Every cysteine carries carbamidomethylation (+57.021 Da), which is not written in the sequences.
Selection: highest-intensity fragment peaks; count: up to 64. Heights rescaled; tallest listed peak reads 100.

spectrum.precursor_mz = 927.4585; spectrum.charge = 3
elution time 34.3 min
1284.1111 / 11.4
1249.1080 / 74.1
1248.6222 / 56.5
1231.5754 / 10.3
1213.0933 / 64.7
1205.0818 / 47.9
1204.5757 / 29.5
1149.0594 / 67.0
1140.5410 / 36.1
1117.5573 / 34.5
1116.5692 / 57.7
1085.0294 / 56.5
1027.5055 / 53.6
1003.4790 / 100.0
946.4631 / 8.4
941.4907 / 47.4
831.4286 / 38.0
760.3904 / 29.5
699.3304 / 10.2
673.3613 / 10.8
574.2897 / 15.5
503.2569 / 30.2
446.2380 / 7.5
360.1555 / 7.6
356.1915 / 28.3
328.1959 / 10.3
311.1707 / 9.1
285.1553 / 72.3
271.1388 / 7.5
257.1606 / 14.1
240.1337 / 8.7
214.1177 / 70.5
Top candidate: AAAAAQQDGDSRPTGPAVLGDASVAGPSSR
Probability correct: 0.99
Modifications: none; Theoretical neutral mass: 2779.3485 Da; Mass error: +1.9 ppm; Share of listed intensity explained: 87%; Backbone bonds with an ion: 17 of 29; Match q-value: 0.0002; Protein: Ribonuclease 3 (rnc, Q0RDN0); Residues: 237-266; Organism: Frankia alni; Measured neutral mass: 2779.354 Da; Order not fixed by the main ion series: G9-D10, S11-G15, P16-V18, P27-R30
What each peak is:
  214.1177 b3
  257.1606 a4
  271.1388 int(AAQ)
  285.1553 b4
  328.1959 a5
  356.1915 b5
  446.2380 y4
  503.2569 y5
  574.2897 y6
  673.3613 y7
  699.3304 b15++
  760.3904 y8
  831.4286 y9
  941.4907 y20++
  946.4631 y10
  1003.4790 y11
  1027.5055 y22++
  1085.0294 y23++
  1116.5692 y12
  1140.5410 y24-NH3++
  1149.0594 y24++
  1204.5757 y25-NH3++
  1205.0818 y25-NH3++ 13C
  1213.0933 y25++
  1248.6222 y26++
  1284.1111 y27++

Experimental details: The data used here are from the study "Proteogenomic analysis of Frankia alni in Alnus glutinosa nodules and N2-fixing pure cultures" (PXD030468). The sample was prepared from Frankia alni. Pellets lysed in LDS buffer with bead-beating, short SDS-PAGE, single-band in-gel reduction, iodoacetamide alkylation and trypsin digestion. NanoLC C18 60 min gradient on a Q Exactive HF, Top20 data-dependent acquisition, spectral counting. Recorded for this sample: strain: ACN14a. enzyme=trypsin. For these measurements the instrument was Q Exactive HF.